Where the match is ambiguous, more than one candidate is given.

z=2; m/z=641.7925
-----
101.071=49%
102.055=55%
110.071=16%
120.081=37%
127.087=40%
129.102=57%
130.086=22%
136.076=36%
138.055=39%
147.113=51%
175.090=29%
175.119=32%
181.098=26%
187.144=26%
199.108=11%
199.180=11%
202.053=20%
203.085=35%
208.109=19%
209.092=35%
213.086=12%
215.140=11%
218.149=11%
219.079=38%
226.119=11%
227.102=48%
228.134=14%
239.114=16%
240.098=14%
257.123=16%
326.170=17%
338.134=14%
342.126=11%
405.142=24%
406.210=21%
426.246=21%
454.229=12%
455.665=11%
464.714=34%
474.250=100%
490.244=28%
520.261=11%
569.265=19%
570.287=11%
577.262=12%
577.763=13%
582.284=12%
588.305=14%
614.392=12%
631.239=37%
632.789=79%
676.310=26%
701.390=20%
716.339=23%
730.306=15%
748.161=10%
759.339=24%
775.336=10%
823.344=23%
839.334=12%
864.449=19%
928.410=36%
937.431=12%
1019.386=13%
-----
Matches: {"QPEPDFYC[Carbamidomethyl]VK": 0.99}
PTMs: carbamidomethylation on C8
Formula: C58H83N13O18S
Calculated mass: 1281.5700 Da
Precursor mass error: +0.4 ppm
Backbone bonds with an ion: 7 of 9
Protein's organism: Homo sapiens
Measured neutral mass: 1281.570 Da
Order taken from the database: P4-D5, C8-V9
Peak labels:
101.07	a1+
102.06	E immonium
120.08	F immonium
129.10	y1-H2O+
130.09	y1-NH3+
136.08	Y immonium
147.11	y1+
208.11	b2-H2O+
209.09	b2-NH3+
226.12	b2+
338.13	b3-NH3+
342.13	int EPD
406.21	y3+
464.71	y7++
569.27	y4+
577.76	y9++
632.79	precursor-H2O++
716.34	y5+
928.41	y7+
1019.39	b8-H2O+

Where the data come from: The sample under study is from Homo sapiens. The instrument used was Q Exactive.